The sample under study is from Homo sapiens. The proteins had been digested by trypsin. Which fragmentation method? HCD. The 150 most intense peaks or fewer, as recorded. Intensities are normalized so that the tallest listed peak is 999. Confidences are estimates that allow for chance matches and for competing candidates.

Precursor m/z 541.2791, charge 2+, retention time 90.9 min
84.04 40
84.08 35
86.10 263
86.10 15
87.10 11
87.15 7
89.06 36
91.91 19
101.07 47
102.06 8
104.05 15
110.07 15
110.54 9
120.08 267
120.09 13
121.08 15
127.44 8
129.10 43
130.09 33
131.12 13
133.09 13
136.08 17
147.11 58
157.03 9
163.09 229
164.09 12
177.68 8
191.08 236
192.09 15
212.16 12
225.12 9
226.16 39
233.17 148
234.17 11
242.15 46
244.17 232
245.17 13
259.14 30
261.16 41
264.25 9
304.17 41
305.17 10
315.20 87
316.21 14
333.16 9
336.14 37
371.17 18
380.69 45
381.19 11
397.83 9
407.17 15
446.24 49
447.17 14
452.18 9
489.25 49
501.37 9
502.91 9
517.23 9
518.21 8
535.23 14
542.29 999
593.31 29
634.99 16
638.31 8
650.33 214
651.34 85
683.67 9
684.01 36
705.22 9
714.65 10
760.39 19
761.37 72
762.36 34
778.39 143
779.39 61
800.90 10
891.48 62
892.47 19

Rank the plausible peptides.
{"[Carbamyl]-FLQGFMAPK": "99%"}

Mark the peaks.
147.11 y1, 244.17 y2, 315.20 y3, 446.24 y4, 593.31 y5, 650.33 y6, 778.39 y7, 891.48 y8, 191.08 b1, 304.17 b2, 489.25 b4, 129.10 y1-H2O, 130.09 y1-NH3, 226.16 y2-H2O, 761.37 y7-NH3, 163.09 a1, 242.15 internal LQ, 333.16 internal QGF, 336.14 internal GFM, 407.17 internal GFMA, 84.04 imm. Q-NH3, 84.08 imm. K-NH3, 86.10 imm. L/I, 101.07 imm. Q, 104.05 imm. M, 120.08 imm. F, 87.10 imm. L/I isotope, 121.08 imm. F isotope, 164.09 a1 isotope, 192.09 b1 isotope, 245.17 y2 isotope, 305.17 b2 isotope, 316.21 y3 isotope, 651.34 y6 isotope

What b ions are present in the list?
b1, b2 and b4.

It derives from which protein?
Tyrosine-protein kinase BAZ1B (BAZ1B, Q9UIG0), residues 1108 to 1116.

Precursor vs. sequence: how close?
That is an error of +0.9 ppm, since the calculated m/z is 541.2786.